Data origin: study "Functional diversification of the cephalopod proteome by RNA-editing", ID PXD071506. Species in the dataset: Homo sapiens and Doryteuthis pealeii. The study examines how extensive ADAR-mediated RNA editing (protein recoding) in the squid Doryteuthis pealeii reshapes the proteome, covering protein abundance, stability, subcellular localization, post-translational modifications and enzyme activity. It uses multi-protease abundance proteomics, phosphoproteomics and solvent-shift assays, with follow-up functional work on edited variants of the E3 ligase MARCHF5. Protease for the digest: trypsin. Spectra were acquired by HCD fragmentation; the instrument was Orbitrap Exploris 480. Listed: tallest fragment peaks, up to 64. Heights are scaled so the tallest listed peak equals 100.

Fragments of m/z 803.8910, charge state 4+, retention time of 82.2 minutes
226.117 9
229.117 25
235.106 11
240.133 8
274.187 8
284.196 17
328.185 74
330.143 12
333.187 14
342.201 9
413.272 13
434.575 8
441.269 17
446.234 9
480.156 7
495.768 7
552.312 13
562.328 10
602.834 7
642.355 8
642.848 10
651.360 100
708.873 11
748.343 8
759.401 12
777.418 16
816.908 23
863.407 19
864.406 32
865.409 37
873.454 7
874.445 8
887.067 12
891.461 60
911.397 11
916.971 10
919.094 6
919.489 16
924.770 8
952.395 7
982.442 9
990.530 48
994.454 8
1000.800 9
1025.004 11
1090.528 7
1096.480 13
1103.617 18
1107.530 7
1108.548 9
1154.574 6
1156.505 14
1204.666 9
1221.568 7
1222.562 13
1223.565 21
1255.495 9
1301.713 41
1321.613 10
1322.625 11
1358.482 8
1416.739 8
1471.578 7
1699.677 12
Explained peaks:
333.187,y3+
562.328,y5+
777.418,y7+
891.461,y8+
446.234,y8++
990.530,y9+
495.768,y9++
1103.617,y10+
552.312,y10++
1204.666,y11+
602.834,y11++
1301.713,y12+
651.360,y12++
434.575,y12+++
1416.739,y13+
708.873,y13++
759.401,y14++
816.908,y15++
873.454,y16++
916.971,y17++
1025.004,y19++
1090.528,y20++
1154.574,y21++
887.067,y23+++
924.770,y24+++
1000.800,y26+++
328.185,b3+
441.269,b4+
642.355,y12-H2O++
642.848,y12-NH3++
413.272,a4+
229.117,int(DI)
342.201,int(DII)
480.156,int(C[Cysteinyl]EK)
Proposed sequence: LVDIIC[Cysteinyl]EKMSESLDTDPTLVNSQTKGTR - 0.85
Modifications: cysteinylation on C6; Formula: C132H226N36O50S3; Theoretical neutral mass: 3211.5411 Da; Mass error: -1.9 ppm; Intensity explained: 64%; Bonds covered: 20 of 27; Observed mass: 3211.535 Da